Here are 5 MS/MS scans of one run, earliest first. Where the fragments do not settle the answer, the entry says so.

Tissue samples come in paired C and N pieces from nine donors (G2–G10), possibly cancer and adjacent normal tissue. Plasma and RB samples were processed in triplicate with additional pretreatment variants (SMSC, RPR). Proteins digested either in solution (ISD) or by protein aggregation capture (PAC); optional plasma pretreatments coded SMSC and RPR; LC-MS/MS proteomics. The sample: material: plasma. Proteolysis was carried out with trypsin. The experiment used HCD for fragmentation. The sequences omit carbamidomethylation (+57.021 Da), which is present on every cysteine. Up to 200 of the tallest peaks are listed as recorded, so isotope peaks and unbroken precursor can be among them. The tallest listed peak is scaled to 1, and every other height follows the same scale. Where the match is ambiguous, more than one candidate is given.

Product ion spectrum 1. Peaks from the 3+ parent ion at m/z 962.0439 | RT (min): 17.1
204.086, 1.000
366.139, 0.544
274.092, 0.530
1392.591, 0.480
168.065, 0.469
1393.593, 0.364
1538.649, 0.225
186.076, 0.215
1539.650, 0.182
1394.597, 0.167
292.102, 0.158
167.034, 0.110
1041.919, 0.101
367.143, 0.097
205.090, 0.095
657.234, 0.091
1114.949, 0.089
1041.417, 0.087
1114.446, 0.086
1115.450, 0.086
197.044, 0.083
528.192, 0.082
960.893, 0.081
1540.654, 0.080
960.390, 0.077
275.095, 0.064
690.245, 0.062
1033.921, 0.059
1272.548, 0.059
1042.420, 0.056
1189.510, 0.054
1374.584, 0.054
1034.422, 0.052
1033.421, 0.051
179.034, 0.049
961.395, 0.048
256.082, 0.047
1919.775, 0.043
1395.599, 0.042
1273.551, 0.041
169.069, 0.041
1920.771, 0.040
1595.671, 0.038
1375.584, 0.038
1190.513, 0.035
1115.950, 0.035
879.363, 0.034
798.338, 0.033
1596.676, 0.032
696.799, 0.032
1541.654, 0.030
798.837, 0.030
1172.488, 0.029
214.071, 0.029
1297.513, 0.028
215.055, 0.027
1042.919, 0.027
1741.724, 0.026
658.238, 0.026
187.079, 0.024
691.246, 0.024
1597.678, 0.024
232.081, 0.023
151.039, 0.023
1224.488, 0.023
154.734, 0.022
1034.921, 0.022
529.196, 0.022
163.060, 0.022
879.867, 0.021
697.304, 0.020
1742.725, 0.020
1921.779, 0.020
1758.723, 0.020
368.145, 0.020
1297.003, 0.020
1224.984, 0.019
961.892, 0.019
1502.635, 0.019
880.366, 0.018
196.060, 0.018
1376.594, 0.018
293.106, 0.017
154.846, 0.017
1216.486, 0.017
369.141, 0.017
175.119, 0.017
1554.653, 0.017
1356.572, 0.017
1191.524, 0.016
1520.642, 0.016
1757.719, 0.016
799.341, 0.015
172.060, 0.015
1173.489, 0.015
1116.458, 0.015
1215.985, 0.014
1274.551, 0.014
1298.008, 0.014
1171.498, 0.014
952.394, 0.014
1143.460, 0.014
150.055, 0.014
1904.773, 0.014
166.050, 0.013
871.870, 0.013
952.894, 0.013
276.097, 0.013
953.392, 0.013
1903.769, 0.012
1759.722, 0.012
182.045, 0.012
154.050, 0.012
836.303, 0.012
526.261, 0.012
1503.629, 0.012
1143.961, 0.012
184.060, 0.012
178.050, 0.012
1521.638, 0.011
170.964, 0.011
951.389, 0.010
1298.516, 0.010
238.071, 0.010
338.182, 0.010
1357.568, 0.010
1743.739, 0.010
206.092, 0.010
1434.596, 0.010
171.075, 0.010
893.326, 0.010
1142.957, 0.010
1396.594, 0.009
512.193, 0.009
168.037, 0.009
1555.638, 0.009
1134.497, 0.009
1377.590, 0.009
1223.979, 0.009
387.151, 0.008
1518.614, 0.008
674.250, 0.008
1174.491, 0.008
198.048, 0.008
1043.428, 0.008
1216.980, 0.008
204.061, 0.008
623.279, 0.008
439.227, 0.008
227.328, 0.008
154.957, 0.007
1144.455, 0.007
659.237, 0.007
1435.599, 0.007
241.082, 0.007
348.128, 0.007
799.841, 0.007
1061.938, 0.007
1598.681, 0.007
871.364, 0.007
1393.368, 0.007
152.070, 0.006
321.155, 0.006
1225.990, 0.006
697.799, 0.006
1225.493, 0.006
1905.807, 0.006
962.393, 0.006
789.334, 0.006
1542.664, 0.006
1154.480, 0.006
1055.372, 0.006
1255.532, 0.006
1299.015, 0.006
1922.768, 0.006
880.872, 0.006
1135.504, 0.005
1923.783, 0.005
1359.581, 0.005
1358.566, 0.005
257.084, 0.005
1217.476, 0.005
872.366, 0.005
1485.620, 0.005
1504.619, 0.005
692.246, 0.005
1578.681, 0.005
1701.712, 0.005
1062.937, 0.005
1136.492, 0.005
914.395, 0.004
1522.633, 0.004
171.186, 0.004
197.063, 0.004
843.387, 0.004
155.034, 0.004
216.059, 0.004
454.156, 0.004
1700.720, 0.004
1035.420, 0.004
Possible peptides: {"EEQYN[Glycan:HexNAc3Hex4Fuc1NeuAc1]STYR": "fairly high"}
Mass error: +0.8 ppm
Explained intensity: 74%
Observed mass: 2883.110 Da
Stretches of unproven order: E1-N5, S6-T7
Fragment matches: 175.119 is y1; 338.182 is y2; 526.261 is y4; 369.141 is b3-H2O; 168.065 is ox HexNAc-2H2O; 186.076 is ox HexNAc-H2O; 204.086 is ox HexNAc; 274.092 is ox NeuAc-H2O; 292.102 is ox NeuAc; 366.139 is ox HexHexNAc; 528.192 is ox Hex2HexNAc; 657.234 is ox HexHexNAcNeuAc; 696.799 is Y1²⁺; 798.338 is Y2²⁺; 879.363 is Y3²⁺; 960.390 is Y4²⁺; 1041.417 is Y5²⁺; 1189.510 is Y0; 1392.591 is Y1; 1538.649 is Y1+Fuc; 1595.671 is Y2; 1741.724 is Y2+Fuc; 1757.719 is Y3; 1919.775 is Y4; 169.069 is ox HexNAc-2H2O isotope; 187.079 is ox HexNAc-H2O isotope; 205.090 is ox HexNAc isotope; 206.092 is ox HexNAc 2nd isotope; 275.095 is ox NeuAc-H2O isotope; 276.097 is ox NeuAc-H2O 2nd isotope; 293.106 is ox NeuAc isotope; 367.143 is ox HexHexNAc isotope; 368.145 is ox HexHexNAc 2nd isotope; 529.196 is ox Hex2HexNAc isotope; 658.238 is ox HexHexNAcNeuAc isotope; 659.237 is ox HexHexNAcNeuAc 2nd isotope; 697.304 is Y1²⁺ isotope; 798.837 is Y2²⁺ isotope; 799.341 is Y2²⁺ 2nd isotope; 799.841 is Y2²⁺ 3rd isotope; 879.867 is Y3²⁺ isotope; 880.366 is Y3²⁺ 2nd isotope; 880.872 is Y3²⁺ 3rd isotope; 960.893 is Y4²⁺ isotope; 961.395 is Y4²⁺ 2nd isotope; 961.892 is Y4²⁺ 3rd isotope; 1041.919 is Y5²⁺ isotope; 1042.420 is Y5²⁺ 2nd isotope; 1042.919 is Y5²⁺ 3rd isotope; 1190.513 is Y0 isotope; 1191.524 is Y0 2nd isotope; 1393.593 is Y1 isotope; 1394.597 is Y1 2nd isotope; 1395.599 is Y1 3rd isotope; 1539.650 is Y1+Fuc isotope; 1540.654 is Y1+Fuc 2nd isotope; 1541.654 is Y1+Fuc 3rd isotope; 1596.676 is Y2 isotope; 1597.678 is Y2 2nd isotope; 1598.681 is Y2 3rd isotope; 1742.725 is Y2+Fuc isotope; 1743.739 is Y2+Fuc 2nd isotope; 1758.723 is Y3 isotope; 1759.722 is Y3 2nd isotope; 1920.771 is Y4 isotope; 1921.779 is Y4 2nd isotope; 1922.768 is Y4 3rd isotope

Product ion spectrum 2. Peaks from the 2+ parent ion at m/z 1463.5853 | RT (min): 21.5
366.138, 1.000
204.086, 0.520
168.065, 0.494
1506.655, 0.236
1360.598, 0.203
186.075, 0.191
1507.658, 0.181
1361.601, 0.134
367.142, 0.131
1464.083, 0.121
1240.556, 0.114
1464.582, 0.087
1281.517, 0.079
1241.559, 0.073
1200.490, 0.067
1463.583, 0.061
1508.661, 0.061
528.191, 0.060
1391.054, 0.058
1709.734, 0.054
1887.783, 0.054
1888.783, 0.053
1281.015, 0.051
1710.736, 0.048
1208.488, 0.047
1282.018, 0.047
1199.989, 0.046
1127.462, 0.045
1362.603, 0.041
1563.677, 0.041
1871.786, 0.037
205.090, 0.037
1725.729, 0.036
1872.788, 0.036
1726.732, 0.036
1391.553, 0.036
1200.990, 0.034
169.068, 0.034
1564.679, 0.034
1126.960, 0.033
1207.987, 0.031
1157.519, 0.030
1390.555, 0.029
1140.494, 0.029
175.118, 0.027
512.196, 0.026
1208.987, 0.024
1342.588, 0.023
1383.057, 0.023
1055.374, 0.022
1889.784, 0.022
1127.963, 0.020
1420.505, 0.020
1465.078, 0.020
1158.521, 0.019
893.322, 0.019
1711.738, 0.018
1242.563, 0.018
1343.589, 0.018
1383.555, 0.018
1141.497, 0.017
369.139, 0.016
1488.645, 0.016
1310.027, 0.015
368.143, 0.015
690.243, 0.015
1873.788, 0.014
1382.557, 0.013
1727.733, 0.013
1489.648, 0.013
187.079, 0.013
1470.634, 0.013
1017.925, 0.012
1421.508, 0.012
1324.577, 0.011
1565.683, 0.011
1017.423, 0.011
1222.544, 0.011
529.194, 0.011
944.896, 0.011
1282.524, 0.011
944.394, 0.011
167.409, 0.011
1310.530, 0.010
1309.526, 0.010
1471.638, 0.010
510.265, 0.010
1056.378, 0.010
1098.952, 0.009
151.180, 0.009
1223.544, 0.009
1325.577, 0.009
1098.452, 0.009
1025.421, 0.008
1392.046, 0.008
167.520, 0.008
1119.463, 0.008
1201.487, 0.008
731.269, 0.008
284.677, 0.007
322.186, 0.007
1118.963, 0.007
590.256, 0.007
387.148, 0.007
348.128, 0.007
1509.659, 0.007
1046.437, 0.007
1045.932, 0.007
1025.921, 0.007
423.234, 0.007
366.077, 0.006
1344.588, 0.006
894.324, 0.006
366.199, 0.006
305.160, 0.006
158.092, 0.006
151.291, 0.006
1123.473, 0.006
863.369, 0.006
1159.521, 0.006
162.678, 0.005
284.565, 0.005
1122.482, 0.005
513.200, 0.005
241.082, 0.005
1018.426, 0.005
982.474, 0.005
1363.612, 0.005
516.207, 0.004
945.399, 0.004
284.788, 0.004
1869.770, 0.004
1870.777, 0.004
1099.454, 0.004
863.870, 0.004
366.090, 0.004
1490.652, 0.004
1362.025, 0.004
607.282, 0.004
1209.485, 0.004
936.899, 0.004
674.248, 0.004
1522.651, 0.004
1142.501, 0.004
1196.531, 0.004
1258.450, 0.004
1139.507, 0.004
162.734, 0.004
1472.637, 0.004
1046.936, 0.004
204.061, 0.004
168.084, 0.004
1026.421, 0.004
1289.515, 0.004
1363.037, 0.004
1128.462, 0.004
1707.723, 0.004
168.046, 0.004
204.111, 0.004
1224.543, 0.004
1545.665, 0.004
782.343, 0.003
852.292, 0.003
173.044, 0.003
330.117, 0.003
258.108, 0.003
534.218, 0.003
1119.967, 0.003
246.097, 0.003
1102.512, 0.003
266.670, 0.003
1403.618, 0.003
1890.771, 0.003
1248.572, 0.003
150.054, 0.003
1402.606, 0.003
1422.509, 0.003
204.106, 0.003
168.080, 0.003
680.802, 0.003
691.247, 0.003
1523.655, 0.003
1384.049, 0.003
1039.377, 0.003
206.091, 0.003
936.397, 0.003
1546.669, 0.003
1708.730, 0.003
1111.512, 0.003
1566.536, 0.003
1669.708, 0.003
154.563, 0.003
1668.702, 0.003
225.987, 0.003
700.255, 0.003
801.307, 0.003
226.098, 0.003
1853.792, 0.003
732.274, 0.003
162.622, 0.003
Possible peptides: no confident match
Observed mass: 2925.156 Da

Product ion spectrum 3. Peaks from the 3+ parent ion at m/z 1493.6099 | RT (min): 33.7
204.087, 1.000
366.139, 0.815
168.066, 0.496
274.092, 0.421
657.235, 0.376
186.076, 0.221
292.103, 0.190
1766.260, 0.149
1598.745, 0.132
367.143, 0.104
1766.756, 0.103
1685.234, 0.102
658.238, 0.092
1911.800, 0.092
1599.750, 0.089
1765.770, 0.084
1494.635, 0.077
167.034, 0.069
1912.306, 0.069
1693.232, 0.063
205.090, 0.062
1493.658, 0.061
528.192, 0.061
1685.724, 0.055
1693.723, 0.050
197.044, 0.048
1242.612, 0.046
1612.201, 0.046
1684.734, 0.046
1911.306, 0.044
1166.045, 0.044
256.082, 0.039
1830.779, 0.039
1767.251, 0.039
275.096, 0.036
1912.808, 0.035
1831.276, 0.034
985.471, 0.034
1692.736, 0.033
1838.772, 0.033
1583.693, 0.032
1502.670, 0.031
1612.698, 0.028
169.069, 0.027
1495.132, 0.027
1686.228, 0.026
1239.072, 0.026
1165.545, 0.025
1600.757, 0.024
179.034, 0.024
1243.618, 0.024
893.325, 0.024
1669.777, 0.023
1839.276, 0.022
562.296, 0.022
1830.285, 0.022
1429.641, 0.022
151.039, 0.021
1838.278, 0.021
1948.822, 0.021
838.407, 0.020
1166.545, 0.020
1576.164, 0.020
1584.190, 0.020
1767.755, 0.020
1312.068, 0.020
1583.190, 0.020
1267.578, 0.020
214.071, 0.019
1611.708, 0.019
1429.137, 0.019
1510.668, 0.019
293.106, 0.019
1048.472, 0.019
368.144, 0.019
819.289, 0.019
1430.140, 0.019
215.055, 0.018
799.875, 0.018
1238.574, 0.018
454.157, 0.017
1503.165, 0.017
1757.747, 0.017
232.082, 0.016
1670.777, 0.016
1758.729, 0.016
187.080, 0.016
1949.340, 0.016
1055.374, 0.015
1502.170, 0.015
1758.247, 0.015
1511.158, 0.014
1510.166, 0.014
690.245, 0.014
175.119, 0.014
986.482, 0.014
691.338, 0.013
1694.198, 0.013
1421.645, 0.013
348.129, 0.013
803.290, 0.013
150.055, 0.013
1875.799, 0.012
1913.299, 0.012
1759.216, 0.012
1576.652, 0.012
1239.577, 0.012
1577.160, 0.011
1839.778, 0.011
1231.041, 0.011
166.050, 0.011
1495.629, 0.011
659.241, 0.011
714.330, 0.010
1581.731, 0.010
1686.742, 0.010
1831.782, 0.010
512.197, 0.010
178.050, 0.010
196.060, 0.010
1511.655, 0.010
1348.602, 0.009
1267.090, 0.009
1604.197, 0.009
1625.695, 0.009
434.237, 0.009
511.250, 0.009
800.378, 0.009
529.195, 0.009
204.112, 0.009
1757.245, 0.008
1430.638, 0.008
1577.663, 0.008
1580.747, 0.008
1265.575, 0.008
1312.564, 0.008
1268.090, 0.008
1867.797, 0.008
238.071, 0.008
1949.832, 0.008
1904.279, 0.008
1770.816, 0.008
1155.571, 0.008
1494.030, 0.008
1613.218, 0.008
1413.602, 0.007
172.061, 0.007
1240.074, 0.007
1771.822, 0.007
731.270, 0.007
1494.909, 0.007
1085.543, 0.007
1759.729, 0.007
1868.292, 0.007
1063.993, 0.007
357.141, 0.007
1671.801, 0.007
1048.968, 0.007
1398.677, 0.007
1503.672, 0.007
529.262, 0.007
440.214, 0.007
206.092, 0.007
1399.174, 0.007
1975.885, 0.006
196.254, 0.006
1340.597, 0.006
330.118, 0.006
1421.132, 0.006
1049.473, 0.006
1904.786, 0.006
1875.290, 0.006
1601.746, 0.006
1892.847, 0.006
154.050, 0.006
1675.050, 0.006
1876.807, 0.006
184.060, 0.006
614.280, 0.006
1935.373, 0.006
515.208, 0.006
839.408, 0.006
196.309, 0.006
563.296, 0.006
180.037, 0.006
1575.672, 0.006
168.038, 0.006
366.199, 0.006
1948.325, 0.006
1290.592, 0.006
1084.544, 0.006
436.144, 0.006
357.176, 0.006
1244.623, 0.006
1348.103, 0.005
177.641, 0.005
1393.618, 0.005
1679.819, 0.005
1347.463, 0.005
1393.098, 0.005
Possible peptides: {"EN[Glycan:HexNAc4Hex5Fuc1NeuAc2]LTAPGSDSAVFFEQGTTR picked at isotope +1": "fairly high"}
Explained intensity: 63%
Observed mass: 4477.808 Da (M+1 peak)
Stretches of unproven order: E1-T4, P6-D9, S10-V12, Q16-T19
Fragment matches: 175.119 is y1; 562.296 is y5; 691.338 is y6; 838.407 is y7; 985.471 is y8; 1242.612 is y11; 1598.745 is y15; 799.875 is y15²⁺; 1669.777 is y16; 714.330 is y13-NH3²⁺; 1581.731 is y15-NH3; 168.066 is ox HexNAc-2H2O; 186.076 is ox HexNAc-H2O; 204.087 is ox HexNAc; 274.092 is ox NeuAc-H2O; 292.103 is ox NeuAc; 366.139 is ox HexHexNAc; 528.192 is ox Hex2HexNAc; 657.235 is ox HexHexNAcNeuAc; 1165.545 is Y1²⁺; 1238.574 is Y1+Fuc²⁺; 1429.137 is Y4²⁺; 1510.166 is Y5²⁺; 357.141 is PGSD internal; 515.208 is PGSDSA internal; 169.069 is ox HexNAc-2H2O isotope; 187.080 is ox HexNAc-H2O isotope; 205.090 is ox HexNAc isotope; 206.092 is ox HexNAc 2nd isotope; 275.096 is ox NeuAc-H2O isotope; 293.106 is ox NeuAc isotope; 367.143 is ox HexHexNAc isotope; 368.144 is ox HexHexNAc 2nd isotope; 529.195 is ox Hex2HexNAc isotope; 563.296 is y5 isotope; 658.238 is ox HexHexNAcNeuAc isotope; 659.241 is ox HexHexNAcNeuAc 2nd isotope; 800.378 is y15²⁺ isotope; 839.408 is y7 isotope; 986.482 is y8 isotope; 1166.045 is Y1²⁺ isotope; 1166.545 is Y1²⁺ 2nd isotope; 1239.072 is Y1+Fuc²⁺ isotope; 1239.577 is Y1+Fuc²⁺ 2nd isotope; 1240.074 is Y1+Fuc²⁺ 3rd isotope; 1243.618 is y11 isotope; 1244.623 is y11 2nd isotope; 1429.641 is Y4²⁺ isotope; 1430.140 is Y4²⁺ 2nd isotope; 1430.638 is Y4²⁺ 3rd isotope; 1510.668 is Y5²⁺ isotope; 1511.158 is Y5²⁺ 2nd isotope; 1511.655 is Y5²⁺ 3rd isotope; 1599.750 is y15 isotope; 1600.757 is y15 2nd isotope; 1670.777 is y16 isotope

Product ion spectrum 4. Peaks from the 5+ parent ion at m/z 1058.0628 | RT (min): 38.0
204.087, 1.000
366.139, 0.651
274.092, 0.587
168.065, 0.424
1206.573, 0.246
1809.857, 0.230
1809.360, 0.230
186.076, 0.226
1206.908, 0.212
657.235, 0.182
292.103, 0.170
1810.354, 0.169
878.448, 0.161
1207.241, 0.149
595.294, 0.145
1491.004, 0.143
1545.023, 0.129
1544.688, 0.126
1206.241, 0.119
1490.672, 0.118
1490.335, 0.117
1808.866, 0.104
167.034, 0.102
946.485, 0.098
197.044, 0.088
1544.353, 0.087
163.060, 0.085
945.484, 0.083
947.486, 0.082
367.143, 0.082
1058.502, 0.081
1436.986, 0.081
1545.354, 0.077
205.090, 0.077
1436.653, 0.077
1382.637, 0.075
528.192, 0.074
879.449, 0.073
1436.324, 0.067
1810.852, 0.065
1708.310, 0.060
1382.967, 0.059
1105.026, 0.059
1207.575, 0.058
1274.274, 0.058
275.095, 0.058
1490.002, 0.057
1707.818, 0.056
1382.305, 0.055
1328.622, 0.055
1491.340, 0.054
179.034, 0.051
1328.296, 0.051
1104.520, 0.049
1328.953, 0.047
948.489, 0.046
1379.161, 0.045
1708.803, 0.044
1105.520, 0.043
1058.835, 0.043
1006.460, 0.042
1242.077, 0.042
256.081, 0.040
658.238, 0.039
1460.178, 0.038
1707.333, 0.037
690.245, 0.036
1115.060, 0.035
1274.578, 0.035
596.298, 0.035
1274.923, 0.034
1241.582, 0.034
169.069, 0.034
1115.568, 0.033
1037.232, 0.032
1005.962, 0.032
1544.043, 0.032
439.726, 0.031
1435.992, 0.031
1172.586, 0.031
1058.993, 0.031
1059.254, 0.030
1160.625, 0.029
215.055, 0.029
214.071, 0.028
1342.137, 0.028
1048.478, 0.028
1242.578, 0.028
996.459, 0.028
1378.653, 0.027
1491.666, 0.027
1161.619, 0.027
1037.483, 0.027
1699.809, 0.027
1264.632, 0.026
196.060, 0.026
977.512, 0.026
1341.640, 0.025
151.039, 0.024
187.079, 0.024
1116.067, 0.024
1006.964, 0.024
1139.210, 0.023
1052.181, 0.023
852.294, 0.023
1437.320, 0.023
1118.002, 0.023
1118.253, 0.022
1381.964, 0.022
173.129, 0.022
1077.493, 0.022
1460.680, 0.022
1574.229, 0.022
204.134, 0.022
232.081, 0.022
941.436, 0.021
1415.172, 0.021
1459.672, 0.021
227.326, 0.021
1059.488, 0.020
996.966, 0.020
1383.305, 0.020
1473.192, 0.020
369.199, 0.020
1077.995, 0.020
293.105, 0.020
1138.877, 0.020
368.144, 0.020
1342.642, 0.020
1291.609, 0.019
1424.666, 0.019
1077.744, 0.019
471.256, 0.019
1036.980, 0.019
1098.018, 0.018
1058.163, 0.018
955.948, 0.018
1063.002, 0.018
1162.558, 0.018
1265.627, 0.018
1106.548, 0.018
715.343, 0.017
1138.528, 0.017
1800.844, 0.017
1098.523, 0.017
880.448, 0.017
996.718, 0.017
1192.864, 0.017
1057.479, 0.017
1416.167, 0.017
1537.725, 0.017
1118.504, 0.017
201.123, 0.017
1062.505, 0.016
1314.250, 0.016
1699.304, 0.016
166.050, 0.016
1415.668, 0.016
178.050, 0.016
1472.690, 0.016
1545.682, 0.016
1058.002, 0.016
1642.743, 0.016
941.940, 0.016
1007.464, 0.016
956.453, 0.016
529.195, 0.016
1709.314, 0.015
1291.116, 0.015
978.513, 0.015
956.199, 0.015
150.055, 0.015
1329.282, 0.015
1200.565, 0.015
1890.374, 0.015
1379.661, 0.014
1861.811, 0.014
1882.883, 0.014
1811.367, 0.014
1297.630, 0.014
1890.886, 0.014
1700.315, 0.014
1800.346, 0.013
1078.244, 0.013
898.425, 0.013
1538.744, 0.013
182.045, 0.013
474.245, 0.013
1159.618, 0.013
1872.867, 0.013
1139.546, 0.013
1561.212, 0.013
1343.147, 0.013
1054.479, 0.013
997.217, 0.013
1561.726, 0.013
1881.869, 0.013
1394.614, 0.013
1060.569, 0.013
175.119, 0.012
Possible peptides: {"SLGNVNFTVSAEALESQELCGTEVPSVPEHGR carrying about 1873 Da of N-glycan of unsettled composition": "fairly high"}
Observed mass: 5285.278 Da
Fragment matches: 369.199 is y3; 595.294 is y5; 878.448 is y8; 439.726 is y8²⁺; 977.512 is y9; 1106.548 is y10; 1264.632 is y12; 1424.666 is y13; 1537.725 is y14; 1881.869 is y17; 941.436 is y17²⁺; 1005.962 is y18²⁺; 1062.505 is y19²⁺; 1098.018 is y20²⁺; 1162.558 is y21²⁺; 1241.582 is y23²⁺; 1291.116 is y24²⁺; 1341.640 is y25²⁺; 1415.172 is y26²⁺; 201.123 is b2; 471.256 is b5; 715.343 is b7-NH3; 173.129 is a2; 168.065 is ox HexNAc-2H2O; 186.076 is ox HexNAc-H2O; 204.087 is ox HexNAc; 274.092 is ox NeuAc-H2O; 292.103 is ox NeuAc; 366.139 is ox HexHexNAc; 528.192 is ox Hex2HexNAc; 657.235 is ox HexHexNAcNeuAc; 1138.528 is Y0³⁺; 1206.241 is Y1³⁺; 1381.964 is Y4³⁺; 1435.992 is Y5³⁺; 1707.333 is Y0²⁺; 1808.866 is Y1²⁺; 169.069 is ox HexNAc-2H2O isotope; 187.079 is ox HexNAc-H2O isotope; 205.090 is ox HexNAc isotope; 275.095 is ox NeuAc-H2O isotope; 293.105 is ox NeuAc isotope; 367.143 is ox HexHexNAc isotope; 368.144 is ox HexHexNAc 2nd isotope; 529.195 is ox Hex2HexNAc isotope; 596.298 is y5 isotope; 658.238 is ox HexHexNAcNeuAc isotope; 879.449 is y8 isotope; 880.448 is y8 2nd isotope; 941.940 is y17²⁺ isotope; 978.513 is y9 isotope; 1006.460 is y18²⁺ isotope; 1006.964 is y18²⁺ 2nd isotope; 1007.464 is y18²⁺ 3rd isotope; 1063.002 is y19²⁺ isotope; 1098.523 is y20²⁺ isotope; 1206.573 is Y1³⁺ isotope; 1206.908 is Y1³⁺ 2nd isotope; 1207.241 is Y1³⁺ 3rd isotope; 1242.077 is y23²⁺ isotope; 1242.578 is y23²⁺ 2nd isotope; 1265.627 is y12 isotope; 1291.609 is y24²⁺ isotope; 1342.137 is y25²⁺ isotope; 1342.642 is y25²⁺ 2nd isotope; 1343.147 is y25²⁺ 3rd isotope; 1382.305 is Y4³⁺ isotope; 1382.637 is Y4³⁺ 2nd isotope; 1382.967 is Y4³⁺ 3rd isotope; 1415.668 is y26²⁺ isotope; 1416.167 is y26²⁺ 2nd isotope; 1436.324 is Y5³⁺ isotope; 1436.653 is Y5³⁺ 2nd isotope; 1436.986 is Y5³⁺ 3rd isotope; 1809.360 is Y1²⁺ isotope; 1809.857 is Y1²⁺ 2nd isotope; 1810.354 is Y1²⁺ 3rd isotope; 1882.883 is y17 isotope

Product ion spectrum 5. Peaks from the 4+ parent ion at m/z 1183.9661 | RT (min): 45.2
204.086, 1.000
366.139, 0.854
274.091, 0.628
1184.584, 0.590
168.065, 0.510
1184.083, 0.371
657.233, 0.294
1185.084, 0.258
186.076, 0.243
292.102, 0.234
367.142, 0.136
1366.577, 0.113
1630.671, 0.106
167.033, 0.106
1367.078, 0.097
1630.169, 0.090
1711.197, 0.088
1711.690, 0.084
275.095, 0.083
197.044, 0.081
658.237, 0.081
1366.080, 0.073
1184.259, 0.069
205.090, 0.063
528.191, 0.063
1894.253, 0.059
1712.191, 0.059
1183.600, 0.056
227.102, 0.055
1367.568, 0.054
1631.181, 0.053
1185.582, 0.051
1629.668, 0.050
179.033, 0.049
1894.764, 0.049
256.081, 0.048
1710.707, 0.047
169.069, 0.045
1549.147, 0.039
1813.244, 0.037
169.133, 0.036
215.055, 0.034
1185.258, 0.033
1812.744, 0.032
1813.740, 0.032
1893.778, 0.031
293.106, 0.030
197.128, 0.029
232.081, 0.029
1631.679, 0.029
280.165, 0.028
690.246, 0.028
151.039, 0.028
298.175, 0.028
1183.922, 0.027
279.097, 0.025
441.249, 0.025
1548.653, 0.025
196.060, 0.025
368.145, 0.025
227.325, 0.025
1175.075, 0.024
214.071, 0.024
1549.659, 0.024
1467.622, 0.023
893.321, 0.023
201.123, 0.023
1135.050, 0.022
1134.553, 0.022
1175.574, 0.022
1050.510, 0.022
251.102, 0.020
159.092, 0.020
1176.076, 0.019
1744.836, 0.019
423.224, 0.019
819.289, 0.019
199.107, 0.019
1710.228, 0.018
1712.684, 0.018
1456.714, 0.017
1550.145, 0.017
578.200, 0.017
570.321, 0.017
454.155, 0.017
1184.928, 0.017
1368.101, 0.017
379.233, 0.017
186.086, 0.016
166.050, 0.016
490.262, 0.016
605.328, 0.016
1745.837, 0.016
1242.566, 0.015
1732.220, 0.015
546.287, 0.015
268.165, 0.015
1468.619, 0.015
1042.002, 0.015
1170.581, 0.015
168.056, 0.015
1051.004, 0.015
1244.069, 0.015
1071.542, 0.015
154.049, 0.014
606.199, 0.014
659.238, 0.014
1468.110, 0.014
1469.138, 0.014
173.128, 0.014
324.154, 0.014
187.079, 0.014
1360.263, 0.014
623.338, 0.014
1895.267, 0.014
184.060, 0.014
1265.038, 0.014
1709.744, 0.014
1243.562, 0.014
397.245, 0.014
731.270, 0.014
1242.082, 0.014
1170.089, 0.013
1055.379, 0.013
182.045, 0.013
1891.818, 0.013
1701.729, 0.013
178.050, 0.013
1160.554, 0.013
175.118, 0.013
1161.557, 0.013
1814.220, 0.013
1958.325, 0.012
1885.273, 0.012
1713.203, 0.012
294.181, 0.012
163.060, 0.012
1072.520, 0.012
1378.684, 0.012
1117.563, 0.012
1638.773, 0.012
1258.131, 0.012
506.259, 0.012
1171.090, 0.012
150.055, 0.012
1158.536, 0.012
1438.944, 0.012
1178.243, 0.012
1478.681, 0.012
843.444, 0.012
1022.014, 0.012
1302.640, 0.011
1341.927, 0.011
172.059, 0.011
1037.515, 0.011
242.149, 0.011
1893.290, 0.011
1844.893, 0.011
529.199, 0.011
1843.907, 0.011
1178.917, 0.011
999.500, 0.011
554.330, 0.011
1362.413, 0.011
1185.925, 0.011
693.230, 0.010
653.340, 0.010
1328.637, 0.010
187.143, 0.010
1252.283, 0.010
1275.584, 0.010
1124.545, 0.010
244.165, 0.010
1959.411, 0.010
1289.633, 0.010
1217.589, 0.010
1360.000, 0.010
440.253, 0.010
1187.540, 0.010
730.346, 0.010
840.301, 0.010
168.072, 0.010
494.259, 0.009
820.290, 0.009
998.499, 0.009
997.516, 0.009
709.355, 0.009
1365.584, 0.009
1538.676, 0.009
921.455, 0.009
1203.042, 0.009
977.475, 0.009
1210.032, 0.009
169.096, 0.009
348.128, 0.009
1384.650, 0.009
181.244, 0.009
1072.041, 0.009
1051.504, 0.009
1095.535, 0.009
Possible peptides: {"CSDGWSFDATTLDDN[Glycan:HexNAc4Hex5NeuAc2]GTMLFFK": "fairly high"}
Mass error: -0.9 ppm
Explained intensity: 57%
Observed mass: 4731.835 Da
Stretches of unproven order: C1-W5, S6-D13, D14-N15, G16-L19, F21-K22
Fragment matches: 294.181 is y2; 441.249 is y3; 843.444 is y7; 1072.520 is y9; 606.199 is b5; 578.200 is a5; 168.065 is ox HexNAc-2H2O; 186.076 is ox HexNAc-H2O; 204.086 is ox HexNAc; 274.091 is ox NeuAc-H2O; 292.102 is ox NeuAc; 366.139 is ox HexHexNAc; 528.191 is ox Hex2HexNAc; 657.233 is ox HexHexNAcNeuAc; 1366.080 is Y1²⁺; 1467.622 is Y2²⁺; 1548.653 is Y3²⁺; 1629.668 is Y4²⁺; 1710.707 is Y5²⁺; 159.092 is W immonium; 169.069 is ox HexNAc-2H2O isotope; 187.079 is ox HexNAc-H2O isotope; 205.090 is ox HexNAc isotope; 275.095 is ox NeuAc-H2O isotope; 293.106 is ox NeuAc isotope; 367.142 is ox HexHexNAc isotope; 368.145 is ox HexHexNAc 2nd isotope; 529.199 is ox Hex2HexNAc isotope; 658.237 is ox HexHexNAcNeuAc isotope; 659.238 is ox HexHexNAcNeuAc 2nd isotope; 1366.577 is Y1²⁺ isotope; 1367.078 is Y1²⁺ 2nd isotope; 1367.568 is Y1²⁺ 3rd isotope; 1549.147 is Y3²⁺ isotope; 1549.659 is Y3²⁺ 2nd isotope; 1630.169 is Y4²⁺ isotope; 1630.671 is Y4²⁺ 2nd isotope; 1631.181 is Y4²⁺ 3rd isotope; 1711.197 is Y5²⁺ isotope; 1711.690 is Y5²⁺ 2nd isotope; 1712.191 is Y5²⁺ 3rd isotope